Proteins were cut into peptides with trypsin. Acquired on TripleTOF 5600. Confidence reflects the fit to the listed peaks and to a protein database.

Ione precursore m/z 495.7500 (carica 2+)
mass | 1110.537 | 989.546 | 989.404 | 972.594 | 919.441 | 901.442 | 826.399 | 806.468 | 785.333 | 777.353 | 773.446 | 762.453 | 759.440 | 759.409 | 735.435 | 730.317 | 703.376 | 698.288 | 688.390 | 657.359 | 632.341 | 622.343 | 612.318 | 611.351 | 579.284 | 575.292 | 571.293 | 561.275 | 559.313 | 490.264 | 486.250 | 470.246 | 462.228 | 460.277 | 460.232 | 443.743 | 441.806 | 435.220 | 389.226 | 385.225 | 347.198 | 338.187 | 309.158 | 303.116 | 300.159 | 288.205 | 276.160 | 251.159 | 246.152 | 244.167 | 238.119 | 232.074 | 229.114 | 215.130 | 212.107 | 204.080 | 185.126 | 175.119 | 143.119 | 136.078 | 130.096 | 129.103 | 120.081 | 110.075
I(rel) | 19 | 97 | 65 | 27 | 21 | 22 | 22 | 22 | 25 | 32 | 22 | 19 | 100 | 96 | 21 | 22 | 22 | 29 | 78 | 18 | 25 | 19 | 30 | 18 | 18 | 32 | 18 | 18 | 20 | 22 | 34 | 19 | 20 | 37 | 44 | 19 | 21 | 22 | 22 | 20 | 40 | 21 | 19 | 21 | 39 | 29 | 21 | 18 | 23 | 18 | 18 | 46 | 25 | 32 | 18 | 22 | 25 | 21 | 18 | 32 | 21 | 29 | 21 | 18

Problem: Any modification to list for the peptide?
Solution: Yes, record carbamidomethylation on C2.

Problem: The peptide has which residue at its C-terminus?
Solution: Lysine, written K.

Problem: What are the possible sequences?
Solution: AC(cam)ALDIAEK
Confidence in the match: 98%
Could also be: none found

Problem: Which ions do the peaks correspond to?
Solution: y2 276.160 | y3 347.198 | y4 460.277 | y6 688.390 | y7 759.440 | y8 919.441 | y8++ 460.232 | b2 232.074 | b3 303.116 | y1-H2O 129.103 | y8-H2O 901.442 | a2 204.080 | internal ALD 300.159

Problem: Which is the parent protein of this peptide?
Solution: Succinate dehydrogenase [ubiquinone] flavoprotein subunit, mitochondrial (TcWFU_004820, A0ABR4QDN9, Taenia crassiceps), residues 449 to 457; the same sequence is also encoded elsewhere (other genes: 1).